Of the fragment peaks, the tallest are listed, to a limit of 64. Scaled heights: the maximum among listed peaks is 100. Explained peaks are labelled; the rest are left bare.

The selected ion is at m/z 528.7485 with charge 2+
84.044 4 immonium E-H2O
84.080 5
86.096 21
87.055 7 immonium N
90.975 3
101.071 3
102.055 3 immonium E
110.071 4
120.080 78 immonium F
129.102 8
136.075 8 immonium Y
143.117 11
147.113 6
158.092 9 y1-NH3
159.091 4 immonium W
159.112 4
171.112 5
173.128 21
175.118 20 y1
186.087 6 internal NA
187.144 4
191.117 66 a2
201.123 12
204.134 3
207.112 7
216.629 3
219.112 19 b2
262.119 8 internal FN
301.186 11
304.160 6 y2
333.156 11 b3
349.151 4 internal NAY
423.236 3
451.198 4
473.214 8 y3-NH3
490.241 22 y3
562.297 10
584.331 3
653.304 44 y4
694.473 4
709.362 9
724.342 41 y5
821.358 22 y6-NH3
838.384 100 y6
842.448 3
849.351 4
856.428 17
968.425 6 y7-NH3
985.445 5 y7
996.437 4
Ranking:
1) AFNAYWER - very strong, 99%
Mods: none; Molecular formula: C50H65N13O13; Precursor error: -0.0 ppm; Organism: Toxoplasma gondii

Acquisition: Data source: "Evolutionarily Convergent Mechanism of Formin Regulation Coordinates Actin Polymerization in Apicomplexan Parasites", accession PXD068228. The material is from Toxoplasma gondii ME49. Sample conditions: strain: ME49; extract: in-gel tryptic digest. The sample was digested using trypsin. The mass spectrometer used for acquisition was Orbitrap Eclipse.